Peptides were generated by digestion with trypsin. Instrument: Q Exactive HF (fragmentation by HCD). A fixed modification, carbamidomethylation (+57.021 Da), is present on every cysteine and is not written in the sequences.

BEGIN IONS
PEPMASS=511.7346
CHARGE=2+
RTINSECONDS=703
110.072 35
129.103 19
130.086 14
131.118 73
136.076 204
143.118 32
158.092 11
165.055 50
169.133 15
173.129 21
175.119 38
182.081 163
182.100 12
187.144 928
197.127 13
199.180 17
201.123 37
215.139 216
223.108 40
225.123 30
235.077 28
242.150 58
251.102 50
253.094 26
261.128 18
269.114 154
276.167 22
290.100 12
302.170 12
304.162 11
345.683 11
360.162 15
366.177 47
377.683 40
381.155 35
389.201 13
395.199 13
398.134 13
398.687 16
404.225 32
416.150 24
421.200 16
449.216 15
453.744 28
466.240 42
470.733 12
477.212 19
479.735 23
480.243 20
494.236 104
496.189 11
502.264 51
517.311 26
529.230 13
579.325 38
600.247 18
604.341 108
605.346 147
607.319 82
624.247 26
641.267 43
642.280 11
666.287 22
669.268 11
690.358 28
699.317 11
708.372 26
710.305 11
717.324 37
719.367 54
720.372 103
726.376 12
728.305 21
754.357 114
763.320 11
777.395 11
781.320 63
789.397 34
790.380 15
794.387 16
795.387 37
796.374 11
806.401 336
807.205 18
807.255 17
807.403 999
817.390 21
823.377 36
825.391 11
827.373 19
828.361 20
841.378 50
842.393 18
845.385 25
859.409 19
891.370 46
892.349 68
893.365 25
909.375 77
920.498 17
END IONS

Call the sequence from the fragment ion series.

The precursor appears at m/z 511.7346 with charge 2+; its neutral mass is 1021.455 Da.

y series (read from the C-terminus; start 19.018, water plus a proton):
y1 182.081: +163.063 = Y
y2 269.114: +87.033 = S
y3 416.150: +147.036 = M(+15.99)
y4 529.230: +113.080 = L/I
y5 666.287: +137.057 = H
y6 781.320: +115.033 = D
y7 909.375: +128.055 = Q
Interval from the last y ion to the full peptide (MH+): 113.09 = L/I

b ladder, read from the N-terminal end, beginning with a proton (1.007):
b2 242.150: +241.143 = tentatively L/I + Q, order unknown
b4 494.236: +252.086 = tentatively D + H, order unknown
b5 607.319: +113.083 = L/I
b6 754.357: +147.038 = M(+15.99)
b7 841.378: +87.021 = S
Remainder from the last b ion to MH+ minus water: 163.07 = Y

The matching peptide is IQDHIM(+15.99)SY; 1021.454 Da is its calculated mass. The mass differences alone cannot distinguish L from I.

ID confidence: 99%
Peak annotations: 136.076 = imm. Y; 182.081 = y1; 269.114 = y2; 754.357 = b6; 494.236 = b4; 607.319 = b5; 909.375 = y7; 892.349 = y7-NH3; 781.320 = y6; 242.150 = b2; 841.378 = b7; 251.102 = y2-H2O; 366.177 = internal DHI; 891.370 = y7-H2O; 466.240 = a4; 377.683 = b6++; 579.325 = a5; 717.324 = y6-CH4SO; 823.377 = b7-H2O; 110.072 = imm. H; 225.123 = b2-NH3; 690.358 = b6-CH4SO; 416.150 = y3; 479.735 = precursor-CH4SO++; 666.287 = y5; 477.212 = b4-NH3; 421.200 = b7++; 529.230 = y4; 398.134 = y3-H2O; 304.162 = b5++